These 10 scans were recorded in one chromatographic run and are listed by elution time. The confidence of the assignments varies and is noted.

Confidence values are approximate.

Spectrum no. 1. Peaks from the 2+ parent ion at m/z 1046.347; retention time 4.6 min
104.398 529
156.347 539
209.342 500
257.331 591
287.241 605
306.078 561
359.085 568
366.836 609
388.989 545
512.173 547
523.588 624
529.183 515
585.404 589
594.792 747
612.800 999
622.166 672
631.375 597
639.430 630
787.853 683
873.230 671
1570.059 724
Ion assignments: none made
Potential peptides: unknown

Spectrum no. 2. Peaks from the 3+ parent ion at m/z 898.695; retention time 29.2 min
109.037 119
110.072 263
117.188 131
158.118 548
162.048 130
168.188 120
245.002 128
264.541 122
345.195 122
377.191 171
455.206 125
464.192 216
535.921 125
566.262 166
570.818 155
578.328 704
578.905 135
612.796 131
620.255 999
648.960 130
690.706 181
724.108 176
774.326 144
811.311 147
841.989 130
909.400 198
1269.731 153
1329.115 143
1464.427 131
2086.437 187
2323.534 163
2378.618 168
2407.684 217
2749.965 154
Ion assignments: {"110.072": "imm. H", "345.195": "b1", "455.206": "PGYH internal", "464.192": "y3", "620.255": "b3", "774.326": "b5"}
Potential peptides:
1. [TMT6plex]-DC[Carbamidomethyl]DPGYHPGPEGTC[Carbamidomethyl]DDIDEC[Carbamidomethyl]R [0.60]

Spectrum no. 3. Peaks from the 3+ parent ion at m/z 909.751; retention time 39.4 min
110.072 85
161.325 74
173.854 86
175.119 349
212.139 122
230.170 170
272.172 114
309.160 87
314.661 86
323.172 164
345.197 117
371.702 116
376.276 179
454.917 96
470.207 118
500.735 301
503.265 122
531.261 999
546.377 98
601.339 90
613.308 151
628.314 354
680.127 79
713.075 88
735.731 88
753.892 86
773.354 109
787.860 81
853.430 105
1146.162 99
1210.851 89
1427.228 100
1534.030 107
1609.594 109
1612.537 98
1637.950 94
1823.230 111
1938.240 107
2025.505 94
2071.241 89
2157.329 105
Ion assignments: {"110.072": "imm. H", "175.119": "y1", "230.170": "tag ion", "323.172": "PPQ internal", "345.197": "b1", "470.207": "PPQM[Oxidation] internal", "503.265": "a3", "531.261": "b3", "613.308": "y5", "628.314": "b4", "853.430": "b6"}
Potential peptides:
1. [TMT6plex]-DGEPPQM[Oxidation]LLEDSNNVDDSVHDR [0.90]
Order taken from the database: G2-E3, P5-Q6, M7-D17, S18-D21

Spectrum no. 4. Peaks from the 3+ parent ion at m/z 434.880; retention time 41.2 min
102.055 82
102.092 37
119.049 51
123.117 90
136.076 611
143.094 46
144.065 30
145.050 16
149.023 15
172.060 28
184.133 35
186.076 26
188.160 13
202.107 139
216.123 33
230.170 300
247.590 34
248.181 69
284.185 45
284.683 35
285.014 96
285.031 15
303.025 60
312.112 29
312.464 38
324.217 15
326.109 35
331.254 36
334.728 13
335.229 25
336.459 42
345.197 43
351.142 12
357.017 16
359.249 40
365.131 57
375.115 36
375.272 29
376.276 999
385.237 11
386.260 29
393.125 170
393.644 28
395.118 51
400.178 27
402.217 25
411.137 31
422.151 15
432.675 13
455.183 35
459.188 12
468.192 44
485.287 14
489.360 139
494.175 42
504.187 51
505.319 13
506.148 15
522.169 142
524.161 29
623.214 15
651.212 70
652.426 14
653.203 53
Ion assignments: none made
Potential peptides: unidentified

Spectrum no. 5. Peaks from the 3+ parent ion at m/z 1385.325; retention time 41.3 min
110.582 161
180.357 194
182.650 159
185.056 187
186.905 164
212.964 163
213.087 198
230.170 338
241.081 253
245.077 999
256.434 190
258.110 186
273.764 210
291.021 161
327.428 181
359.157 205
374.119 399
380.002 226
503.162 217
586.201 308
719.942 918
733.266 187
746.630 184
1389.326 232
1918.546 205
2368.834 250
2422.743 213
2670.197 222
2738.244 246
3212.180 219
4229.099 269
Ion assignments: {"230.170": "tag ion", "245.077": "b2", "359.157": "TEQ internal", "374.119": "b3", "503.162": "b4", "586.201": "b5-H2O", "719.942": "y8++"}
Potential peptides:
1. [Acetyl]-SDEETEQVEEEAQEEEVQEEAPEPEEK[TMT6plex]PRPK[TMT6plex] [0.60]

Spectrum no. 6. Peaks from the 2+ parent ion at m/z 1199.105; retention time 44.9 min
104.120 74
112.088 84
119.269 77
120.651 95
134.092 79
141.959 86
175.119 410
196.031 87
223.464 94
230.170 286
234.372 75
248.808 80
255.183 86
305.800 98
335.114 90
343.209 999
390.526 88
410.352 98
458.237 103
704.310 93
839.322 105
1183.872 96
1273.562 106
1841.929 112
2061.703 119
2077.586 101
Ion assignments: none made
Potential peptides: unassigned

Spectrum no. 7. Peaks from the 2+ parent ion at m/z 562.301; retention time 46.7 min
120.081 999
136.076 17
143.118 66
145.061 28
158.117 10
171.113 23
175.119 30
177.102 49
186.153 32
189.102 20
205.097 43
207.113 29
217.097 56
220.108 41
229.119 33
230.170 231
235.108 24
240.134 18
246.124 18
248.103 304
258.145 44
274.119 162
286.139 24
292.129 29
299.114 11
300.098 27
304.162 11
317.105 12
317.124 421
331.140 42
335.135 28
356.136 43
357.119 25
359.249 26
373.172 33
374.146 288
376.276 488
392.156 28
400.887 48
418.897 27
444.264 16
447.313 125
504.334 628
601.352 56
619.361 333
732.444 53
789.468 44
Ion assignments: none made
Potential peptides: no peptide assigned

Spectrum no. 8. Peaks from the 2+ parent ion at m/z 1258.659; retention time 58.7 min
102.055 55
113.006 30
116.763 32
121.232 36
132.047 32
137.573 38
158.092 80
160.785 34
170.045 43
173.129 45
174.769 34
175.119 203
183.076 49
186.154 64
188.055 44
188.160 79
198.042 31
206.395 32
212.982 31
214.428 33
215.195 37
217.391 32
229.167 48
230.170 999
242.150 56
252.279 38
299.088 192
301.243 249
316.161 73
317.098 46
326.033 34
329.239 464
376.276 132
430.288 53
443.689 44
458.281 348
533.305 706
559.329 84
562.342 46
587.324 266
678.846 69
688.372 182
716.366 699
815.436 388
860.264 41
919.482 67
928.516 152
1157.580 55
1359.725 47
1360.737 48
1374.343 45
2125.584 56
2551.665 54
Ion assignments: {"102.055": "imm. E", "158.092": "y1-NH3", "175.119": "y1", "230.170": "tag ion", "242.150": "LQ internal", "301.243": "a1", "316.161": "y3-NH3", "329.239": "b1", "430.288": "a2", "458.281": "b2", "533.305": "y5", "559.329": "a3", "587.324": "b3", "688.372": "a4", "716.366": "b4", "815.436": "b5", "919.482": "y9", "928.516": "b6", "1157.580": "b8", "1359.725": "y13", "1360.737": "y13 M+1"}
Potential peptides:
1. [TMT6plex]-VEEEVINDQALQALSDSLGTR [0.99]
Order taken from the database: N7-D8, Q9-Q12, A13-D16, S17-T20

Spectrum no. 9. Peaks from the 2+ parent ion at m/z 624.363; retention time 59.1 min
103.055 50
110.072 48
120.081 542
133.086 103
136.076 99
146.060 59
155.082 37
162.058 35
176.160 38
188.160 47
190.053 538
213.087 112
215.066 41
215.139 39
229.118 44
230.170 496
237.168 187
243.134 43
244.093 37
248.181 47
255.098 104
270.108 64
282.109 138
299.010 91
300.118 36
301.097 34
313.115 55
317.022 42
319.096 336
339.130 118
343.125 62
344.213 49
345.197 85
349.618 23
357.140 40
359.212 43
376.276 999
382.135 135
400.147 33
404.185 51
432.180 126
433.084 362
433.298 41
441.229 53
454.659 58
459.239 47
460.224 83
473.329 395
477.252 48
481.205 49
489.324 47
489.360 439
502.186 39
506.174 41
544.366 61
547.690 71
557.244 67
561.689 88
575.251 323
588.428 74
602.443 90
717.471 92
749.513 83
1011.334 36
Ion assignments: {"162.058": "a1", "190.053": "b1", "230.170": "tag ion", "255.098": "b2-CH4SO", "319.096": "b2", "376.276": "y1", "404.185": "a3", "432.180": "b3", "489.360": "y2", "588.428": "y3", "717.471": "y4"}
Potential peptides:
1. [Acetyl]-M[Oxidation]ELVEVLK[TMT6plex] [0.99]
Order taken from the database: none

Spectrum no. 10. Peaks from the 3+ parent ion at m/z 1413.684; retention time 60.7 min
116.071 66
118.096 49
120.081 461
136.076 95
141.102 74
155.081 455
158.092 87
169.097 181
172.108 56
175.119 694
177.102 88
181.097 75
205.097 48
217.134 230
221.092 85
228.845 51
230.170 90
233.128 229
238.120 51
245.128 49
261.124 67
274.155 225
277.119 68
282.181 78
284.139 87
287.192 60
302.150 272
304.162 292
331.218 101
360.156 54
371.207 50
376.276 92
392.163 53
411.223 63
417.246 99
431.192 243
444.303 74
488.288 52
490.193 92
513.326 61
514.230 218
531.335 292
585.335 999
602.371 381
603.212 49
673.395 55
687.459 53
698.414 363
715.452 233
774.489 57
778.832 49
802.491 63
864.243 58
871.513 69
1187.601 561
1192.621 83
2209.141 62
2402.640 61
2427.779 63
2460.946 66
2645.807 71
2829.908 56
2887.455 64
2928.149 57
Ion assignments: {"120.081": "imm. F", "136.076": "imm. Y", "141.102": "PA-CO internal", "155.081": "GP internal", "158.092": "y1-NH3", "169.097": "PA internal", "175.119": "y1", "177.102": "GF-CO internal", "205.097": "GF internal", "217.134": "PF-CO internal", "230.170": "tag ion", "233.128": "PY-CO internal", "245.128": "PF internal", "261.124": "PY internal", "277.119": "FE internal", "282.181": "LPA internal", "302.150": "FGP internal", "304.162": "y2", "331.218": "b1", "392.163": "PFM[Oxidation] internal", "411.223": "PALE internal", "417.246": "y3", "431.192": "PGFE internal", "444.303": "b2", "488.288": "y4", "490.193": "PYND internal", "513.326": "b3-H2O", "531.335": "b3", "585.335": "y5", "602.371": "b4", "687.459": "a5", "698.414": "y6", "715.452": "b5", "774.489": "a6", "802.491": "b6", "871.513": "b7-H2O", "1187.601": "y10", "1192.621": "b10"}
Potential peptides:
1. [TMT6plex]-TLSAISSSTDPTSYDGFGPFM[Oxidation]PGFETIPYNDLPALER [0.90]
Order taken from the database: S7-D10, P11-I27, P28-D31

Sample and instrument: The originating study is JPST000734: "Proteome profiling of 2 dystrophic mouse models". The sample was sourced from Mus musculus. Experimental condition: strain: C57BL/6 background; material: tibialis anterior muscle; health: mixed: healthy and Duchenne muscular dystrophy models; time: 16 weeks of age; multiplexed genotypes: wild type, mdx, mdx52 (3 mice each); fraction: IEF fraction 01. The sample was digested using trypsin. Tandem mass spectra were obtained on Q Exactive by means of HCD fragmentation.